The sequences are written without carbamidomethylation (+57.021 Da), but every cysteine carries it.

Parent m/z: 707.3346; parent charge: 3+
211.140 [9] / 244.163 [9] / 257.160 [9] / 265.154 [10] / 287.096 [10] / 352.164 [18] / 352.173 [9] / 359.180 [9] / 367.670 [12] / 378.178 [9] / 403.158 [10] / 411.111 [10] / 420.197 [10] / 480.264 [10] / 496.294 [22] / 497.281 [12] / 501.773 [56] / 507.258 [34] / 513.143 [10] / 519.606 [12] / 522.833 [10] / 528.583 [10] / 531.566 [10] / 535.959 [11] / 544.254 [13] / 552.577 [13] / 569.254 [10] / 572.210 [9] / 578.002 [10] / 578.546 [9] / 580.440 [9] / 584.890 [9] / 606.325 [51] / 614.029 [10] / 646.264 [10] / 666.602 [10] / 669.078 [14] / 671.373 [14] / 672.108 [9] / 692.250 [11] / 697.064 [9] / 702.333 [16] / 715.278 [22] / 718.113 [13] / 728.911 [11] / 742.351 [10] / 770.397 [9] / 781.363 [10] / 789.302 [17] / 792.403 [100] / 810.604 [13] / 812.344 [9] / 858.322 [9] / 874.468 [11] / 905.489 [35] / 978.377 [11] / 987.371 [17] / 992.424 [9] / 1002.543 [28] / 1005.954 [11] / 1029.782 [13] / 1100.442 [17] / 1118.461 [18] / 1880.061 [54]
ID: LPM(+15.99)WWDGSEPLWVTMQK, moderate, 70%; LPM(+15.99)WWDGSEPIWVTMQK, very low, 20%
Labelled peaks for the first candidate: b2 at 211.140, y2-H2O at 257.160, y8(2+) at 501.773, y4 at 507.258, b4 at 544.254, y5 at 606.325, b6-CH4SO at 781.363, PM(+15.99)WWDG internal at 789.302, y6 at 792.403, y7 at 905.489, y8 at 1002.543, b9-H2O at 1100.442, b9 at 1118.461

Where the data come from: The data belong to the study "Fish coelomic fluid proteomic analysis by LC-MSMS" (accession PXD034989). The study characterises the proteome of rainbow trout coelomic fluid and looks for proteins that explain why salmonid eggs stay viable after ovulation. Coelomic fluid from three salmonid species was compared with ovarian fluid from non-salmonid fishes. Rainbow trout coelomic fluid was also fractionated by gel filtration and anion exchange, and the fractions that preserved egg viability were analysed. Enzymatic digestion was performed using trypsin. Measured on timsTOF Pro.